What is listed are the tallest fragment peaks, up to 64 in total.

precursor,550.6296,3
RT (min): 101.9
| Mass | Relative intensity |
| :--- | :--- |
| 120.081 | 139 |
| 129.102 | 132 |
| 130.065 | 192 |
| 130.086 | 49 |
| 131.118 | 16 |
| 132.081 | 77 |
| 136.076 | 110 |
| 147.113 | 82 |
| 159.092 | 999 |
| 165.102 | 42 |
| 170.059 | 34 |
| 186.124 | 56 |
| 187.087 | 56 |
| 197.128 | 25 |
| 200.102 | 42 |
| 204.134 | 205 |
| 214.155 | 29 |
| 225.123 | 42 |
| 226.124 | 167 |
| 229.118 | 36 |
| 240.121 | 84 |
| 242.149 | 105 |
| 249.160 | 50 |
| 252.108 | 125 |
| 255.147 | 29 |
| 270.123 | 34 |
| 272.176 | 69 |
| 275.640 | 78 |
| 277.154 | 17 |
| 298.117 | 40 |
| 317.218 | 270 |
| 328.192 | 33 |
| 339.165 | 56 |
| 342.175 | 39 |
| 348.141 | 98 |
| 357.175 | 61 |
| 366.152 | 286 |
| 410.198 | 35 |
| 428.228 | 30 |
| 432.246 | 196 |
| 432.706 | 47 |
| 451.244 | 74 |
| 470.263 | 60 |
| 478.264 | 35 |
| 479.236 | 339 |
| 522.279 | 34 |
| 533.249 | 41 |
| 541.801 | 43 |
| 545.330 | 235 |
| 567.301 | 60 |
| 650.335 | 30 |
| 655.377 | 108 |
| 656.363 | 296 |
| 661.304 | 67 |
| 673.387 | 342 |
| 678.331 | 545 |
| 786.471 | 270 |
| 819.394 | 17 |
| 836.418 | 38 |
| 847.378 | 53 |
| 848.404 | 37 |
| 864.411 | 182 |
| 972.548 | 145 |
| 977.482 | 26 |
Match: HNNIAQWLQIDLGK, probability 0.99
Modified residues: none
Precursor mass error: -0.9 ppm
Intensity explained: 81%
Peak annotations: 147.113 is y1, 204.134 is y2, 317.218 is y3, 432.246 is y4, 545.330 is y5, 673.387 is y6, 786.471 is y7, 972.548 is y8, 252.108 is b2, 366.152 is b3, 479.236 is b4, 240.121 is b4 2+, 275.640 is b5 2+, 678.331 is b6, 864.411 is b7, 432.706 is b7 2+, 129.102 is y1-H2O, 130.086 is y1-NH3, 186.124 is y2-H2O, 655.377 is y6-H2O, 656.363 is y6-NH3, 328.192 is y6-H2O 2+, 478.264 is y8-NH3 2+, 541.801 is y9-H2O 2+, 348.141 is b3-H2O, 533.249 is b5-NH3, 661.304 is b6-NH3, 847.378 is b7-NH3, 451.244 is a4, 650.335 is a6, 836.418 is a7, 200.102 is int. AQ, 214.155 is int. LQ-CO, 229.118 is int. ID, 242.149 is int. LQ, 342.175 is int. NNI, 357.175 is int. QID, 428.228 is int. QWL, 470.263 is int. LQID, 159.092 is immonium W

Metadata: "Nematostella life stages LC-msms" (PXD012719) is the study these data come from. Sample: Nematostella vectensis. Digestion protease: trypsin. Recorded with HCD fragmentation (instrument: Q Exactive).